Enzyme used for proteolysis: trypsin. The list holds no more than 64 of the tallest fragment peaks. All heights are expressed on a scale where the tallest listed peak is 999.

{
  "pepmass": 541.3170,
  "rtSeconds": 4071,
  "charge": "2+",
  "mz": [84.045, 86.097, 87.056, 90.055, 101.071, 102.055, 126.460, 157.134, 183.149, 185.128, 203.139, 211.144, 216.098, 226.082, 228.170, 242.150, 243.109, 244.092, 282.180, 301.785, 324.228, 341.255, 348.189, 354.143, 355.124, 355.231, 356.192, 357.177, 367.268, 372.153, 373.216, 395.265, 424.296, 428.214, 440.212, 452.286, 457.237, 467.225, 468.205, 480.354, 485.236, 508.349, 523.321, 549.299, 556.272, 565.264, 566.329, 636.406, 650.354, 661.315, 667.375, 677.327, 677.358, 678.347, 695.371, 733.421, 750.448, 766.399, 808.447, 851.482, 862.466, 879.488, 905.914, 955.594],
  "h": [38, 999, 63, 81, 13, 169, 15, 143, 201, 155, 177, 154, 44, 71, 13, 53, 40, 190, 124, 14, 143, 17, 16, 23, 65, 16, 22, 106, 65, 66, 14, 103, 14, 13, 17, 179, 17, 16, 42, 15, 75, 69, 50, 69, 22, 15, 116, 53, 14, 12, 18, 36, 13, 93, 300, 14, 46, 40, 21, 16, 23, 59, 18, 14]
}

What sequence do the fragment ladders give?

Precursor m/z 541.3170, charge 2+, neutral mass 1080.619 Da.

The b series is read from the N-terminus and starts from a proton (1.007):
b2 185.128: +184.121 = a mass that would fit A + L/I
b3 282.180: +97.052 = P
b4 395.265: +113.085 = L/I
b5 508.349: +113.084 = L/I
b6 636.406: +128.057 = Q
b7 750.448: +114.042 = N
b8 879.488: +129.040 = E
Delta (MH+ - H2O - last b): 184.13 = a mass that would fit A + L/I

What the steps support is <gap 184.121>PLLQNE<gap 184.13>; they leave the rest open. Any L could be I.

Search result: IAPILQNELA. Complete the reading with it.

- IA: calculated 184.121, observed 184.121
- LA: calculated 184.121, observed 184.13
Whole peptide: calculated 1080.618 Da, measured 1080.619.

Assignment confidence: 0.99
Identified fragments: 86.097 -> imm L/I; 695.371 -> internal-PILQNE; 183.149 -> internal-PI-CO; 244.092 -> internal-NE; 452.286 -> internal-PILQ; 203.139 -> y2; 102.055 -> imm E; 185.128 -> b2; 211.144 -> internal-PI; 157.134 -> a2; 324.228 -> internal-PIL; 282.180 -> b3; 566.329 -> internal-PILQN; 357.177 -> internal-NEL; 395.265 -> b4; 90.055 -> y1; 485.236 -> internal-LQNE; 226.082 -> internal-NE-H2O; 508.349 -> b5; 372.153 -> internal-QNE; 367.268 -> a4; 87.056 -> imm N; 879.488 -> b8; 636.406 -> b6; 242.150 -> internal-LQ; 750.448 -> b7; 216.098 -> internal-NE-CO; 243.109 -> internal-QN; 84.045 -> imm E-H2O; 354.143 -> internal-QNE-H2O; 862.466 -> b8-NH3; 556.272 -> y5-H2O; 356.192 -> internal-LQN; 355.231 -> internal-ILQ; 480.354 -> a5; 733.421 -> b7-NH3; 428.214 -> y4-H2O; 101.071 -> imm Q